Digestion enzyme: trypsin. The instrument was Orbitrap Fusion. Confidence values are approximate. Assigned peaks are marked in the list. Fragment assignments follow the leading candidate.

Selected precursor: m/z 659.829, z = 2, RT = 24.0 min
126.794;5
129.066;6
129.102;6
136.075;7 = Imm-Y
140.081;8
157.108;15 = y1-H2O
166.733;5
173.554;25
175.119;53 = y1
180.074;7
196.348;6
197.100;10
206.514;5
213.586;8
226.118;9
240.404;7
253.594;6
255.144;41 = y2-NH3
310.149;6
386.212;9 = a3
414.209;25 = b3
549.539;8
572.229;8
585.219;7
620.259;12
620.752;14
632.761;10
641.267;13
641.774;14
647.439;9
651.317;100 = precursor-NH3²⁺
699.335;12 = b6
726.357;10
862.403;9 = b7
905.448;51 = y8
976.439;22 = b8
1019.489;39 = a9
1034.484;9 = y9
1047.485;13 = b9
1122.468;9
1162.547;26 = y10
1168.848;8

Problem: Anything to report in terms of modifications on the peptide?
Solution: No modifications to list.

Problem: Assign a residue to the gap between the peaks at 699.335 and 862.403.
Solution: The interval measures 163.068 and matches tyrosine (Y), residue mass 163.063.

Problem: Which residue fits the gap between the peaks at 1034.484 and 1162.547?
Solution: The step is 128.063; glutamine (Q) has residue mass 128.059 and matches it.

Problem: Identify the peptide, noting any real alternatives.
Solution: RQEPTSYNAPR
Reliability: confident